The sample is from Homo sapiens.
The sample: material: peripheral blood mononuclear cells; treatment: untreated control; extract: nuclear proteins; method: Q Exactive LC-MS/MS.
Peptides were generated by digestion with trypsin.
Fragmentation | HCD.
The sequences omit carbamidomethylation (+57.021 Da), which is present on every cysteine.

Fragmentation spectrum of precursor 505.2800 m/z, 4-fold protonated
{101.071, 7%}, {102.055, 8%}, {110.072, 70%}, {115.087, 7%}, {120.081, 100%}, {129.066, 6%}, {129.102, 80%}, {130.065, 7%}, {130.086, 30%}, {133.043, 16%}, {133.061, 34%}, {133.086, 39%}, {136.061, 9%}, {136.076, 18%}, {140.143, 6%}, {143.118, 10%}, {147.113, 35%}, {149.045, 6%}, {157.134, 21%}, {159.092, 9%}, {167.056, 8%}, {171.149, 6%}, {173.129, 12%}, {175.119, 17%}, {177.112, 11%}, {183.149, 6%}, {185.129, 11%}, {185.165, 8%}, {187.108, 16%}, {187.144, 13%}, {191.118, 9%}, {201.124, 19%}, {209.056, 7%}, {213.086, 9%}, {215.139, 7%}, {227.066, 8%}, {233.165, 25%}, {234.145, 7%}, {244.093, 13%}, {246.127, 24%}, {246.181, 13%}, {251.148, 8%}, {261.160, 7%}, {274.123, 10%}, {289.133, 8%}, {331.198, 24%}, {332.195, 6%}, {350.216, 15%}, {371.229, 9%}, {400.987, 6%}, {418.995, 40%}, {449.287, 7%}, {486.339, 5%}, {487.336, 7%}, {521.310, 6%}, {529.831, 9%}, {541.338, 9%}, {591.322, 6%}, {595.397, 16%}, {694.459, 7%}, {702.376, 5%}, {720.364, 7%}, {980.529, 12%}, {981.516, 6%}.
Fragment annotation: y1 = 147.113; y2 = 246.181; y3^2 = 173.129; y5 = 595.397; y6 = 694.459; y9^2 = 529.831; b2 = 244.093; y1-H2O = 129.102; y1-NH3 = 130.086; y9-NH3^2 = 521.310; b2-NH3 = 227.066; int. HVL = 350.216; int. VLHV = 449.287; immonium Q = 101.071; immonium H = 110.072; immonium C(cam) = 133.043
Putative peptide: DQDVCKTILNHVLHVVK - 0.90
Modified residues: only the fixed ones
Chemical formula: C88H148N26O26S
Calculated mass: 2017.0779 Da
Explained intensity: 34%
Source protein: Serine-protein kinase ATM (ATM, Q13315)
Protein's organism: Homo sapiens
Precursor neutral mass: 2017.091 Da
Order not fixed by the main ion series: D1-Q2, D3-I8, L9-H11, L13-H14